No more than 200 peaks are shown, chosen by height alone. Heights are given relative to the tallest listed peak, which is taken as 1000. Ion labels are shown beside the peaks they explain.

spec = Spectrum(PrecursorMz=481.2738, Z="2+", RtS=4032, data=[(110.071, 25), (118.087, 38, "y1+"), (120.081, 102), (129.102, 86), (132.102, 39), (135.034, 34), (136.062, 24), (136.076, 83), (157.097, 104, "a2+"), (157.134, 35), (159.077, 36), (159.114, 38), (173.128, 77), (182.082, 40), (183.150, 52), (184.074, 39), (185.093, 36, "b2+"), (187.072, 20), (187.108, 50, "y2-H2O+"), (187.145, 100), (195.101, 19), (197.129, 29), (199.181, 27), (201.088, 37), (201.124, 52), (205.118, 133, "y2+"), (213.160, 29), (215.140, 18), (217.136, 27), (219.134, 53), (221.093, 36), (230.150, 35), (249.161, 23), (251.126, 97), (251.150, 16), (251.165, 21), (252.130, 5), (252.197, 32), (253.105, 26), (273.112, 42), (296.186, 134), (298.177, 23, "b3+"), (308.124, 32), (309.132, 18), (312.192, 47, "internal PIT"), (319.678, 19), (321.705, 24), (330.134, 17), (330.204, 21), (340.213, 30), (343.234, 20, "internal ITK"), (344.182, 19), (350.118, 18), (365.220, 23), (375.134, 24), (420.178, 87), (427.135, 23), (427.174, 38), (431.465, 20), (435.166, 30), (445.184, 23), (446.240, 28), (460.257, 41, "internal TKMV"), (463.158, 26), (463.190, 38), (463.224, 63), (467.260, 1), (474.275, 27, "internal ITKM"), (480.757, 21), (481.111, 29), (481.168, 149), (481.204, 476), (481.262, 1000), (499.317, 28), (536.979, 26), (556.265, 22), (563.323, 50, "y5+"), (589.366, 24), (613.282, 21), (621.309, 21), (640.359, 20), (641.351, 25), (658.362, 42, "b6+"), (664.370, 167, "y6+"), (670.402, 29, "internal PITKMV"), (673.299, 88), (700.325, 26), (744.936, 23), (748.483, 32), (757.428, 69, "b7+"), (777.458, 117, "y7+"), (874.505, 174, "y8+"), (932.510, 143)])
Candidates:
1. SPITKMVSV (0.99)
Modified residues: none | Elemental formula: C42H76N10O13S | Monoisotopic mass: 960.5314 Da | Bond coverage: 7 of 8 | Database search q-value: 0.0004 | Protein match: Rho guanine nucleotide exchange factor 17 (ARHGEF17, Q96PE2) | Residues the ladder does not order: K5-M6

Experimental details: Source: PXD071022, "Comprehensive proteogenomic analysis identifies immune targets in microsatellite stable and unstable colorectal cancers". Species of origin: Homo sapiens. Sample details: material: primary tumor tissue (colon); clinical group: colorectal signet ring cell carcinoma; extract: HLA class I peptides (W6/32 immunoprecipitation). Digestion protocol: none (no protease). The mass spectrometer was Orbitrap Ascend.